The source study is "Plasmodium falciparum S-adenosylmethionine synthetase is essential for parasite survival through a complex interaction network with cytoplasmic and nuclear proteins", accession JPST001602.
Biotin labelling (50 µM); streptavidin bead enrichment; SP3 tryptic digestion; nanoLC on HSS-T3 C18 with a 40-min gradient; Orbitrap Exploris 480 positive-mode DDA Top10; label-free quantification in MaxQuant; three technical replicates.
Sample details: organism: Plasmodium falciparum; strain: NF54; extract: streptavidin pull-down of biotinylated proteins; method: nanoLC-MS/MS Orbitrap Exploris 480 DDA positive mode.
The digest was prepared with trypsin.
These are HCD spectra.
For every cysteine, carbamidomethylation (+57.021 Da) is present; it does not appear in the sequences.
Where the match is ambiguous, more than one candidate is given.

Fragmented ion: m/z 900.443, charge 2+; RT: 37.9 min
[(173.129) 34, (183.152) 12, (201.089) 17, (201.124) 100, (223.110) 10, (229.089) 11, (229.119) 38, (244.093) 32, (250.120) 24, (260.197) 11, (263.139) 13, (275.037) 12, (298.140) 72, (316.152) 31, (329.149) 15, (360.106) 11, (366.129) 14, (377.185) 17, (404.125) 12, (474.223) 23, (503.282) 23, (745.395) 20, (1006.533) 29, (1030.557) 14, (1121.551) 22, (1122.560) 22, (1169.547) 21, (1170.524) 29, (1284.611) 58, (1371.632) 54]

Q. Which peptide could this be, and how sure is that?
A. DLSLSYDFNELNEIK
Assignment confidence: 99%

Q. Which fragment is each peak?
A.
a2: 201.124
b2: 229.119
internal NE: 244.093
y2: 260.197
b3-H2O: 298.140
b3: 316.152
internal SYD: 366.129
y4: 503.282
y8: 1006.533
y9: 1121.551
y9+i: 1122.560
y10: 1284.611
y11: 1371.632

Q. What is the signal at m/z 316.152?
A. The peak at m/z 316.152 comes from b3, that is, the first 3 residues (DLS), charge 1+.

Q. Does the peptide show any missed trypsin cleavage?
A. No site was missed.